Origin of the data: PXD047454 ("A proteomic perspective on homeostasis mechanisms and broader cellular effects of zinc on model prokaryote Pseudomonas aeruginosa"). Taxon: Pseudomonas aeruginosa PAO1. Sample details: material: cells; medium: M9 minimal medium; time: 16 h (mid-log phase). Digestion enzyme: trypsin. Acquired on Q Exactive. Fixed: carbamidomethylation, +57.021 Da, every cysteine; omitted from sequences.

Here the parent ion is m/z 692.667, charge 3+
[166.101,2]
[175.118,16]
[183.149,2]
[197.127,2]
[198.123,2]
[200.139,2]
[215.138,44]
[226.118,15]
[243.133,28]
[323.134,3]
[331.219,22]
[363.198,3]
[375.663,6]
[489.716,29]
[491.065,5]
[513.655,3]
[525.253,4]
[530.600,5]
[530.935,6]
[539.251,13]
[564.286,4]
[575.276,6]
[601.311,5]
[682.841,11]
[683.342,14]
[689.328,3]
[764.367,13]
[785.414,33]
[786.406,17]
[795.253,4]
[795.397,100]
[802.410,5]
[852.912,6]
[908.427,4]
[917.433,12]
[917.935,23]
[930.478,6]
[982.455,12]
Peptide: LEEDPQYAEELAELDRR
Conf.: highly likely
Modified residues: none
Chemical formula: C88H138N24O34
Monoisotopic mass: 2074.9807 Da
Matched intensity: 62%
Bonds covered: 7 of 16
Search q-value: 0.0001
From protein: GTPase Obg (obg, Q9HVL8)
Position in protein: 340-356
Organism: Pseudomonas aeruginosa
Neutral mass: 2074.979 Da
Residues the ladder does not order: L1-E2, P5-Q6, A8-D15
Peak labels:
175.118,y1
331.219,y2
601.311,y10^2
682.841,y11^2
795.397,y13^2
852.912,y14^2
917.433,y15^2
243.133,b2
908.427,y15-H2O^2
215.138,a2
198.123,int. PQ-CO
226.118,int. PQ
683.342,y11^2 isotope
917.935,y15^2 isotope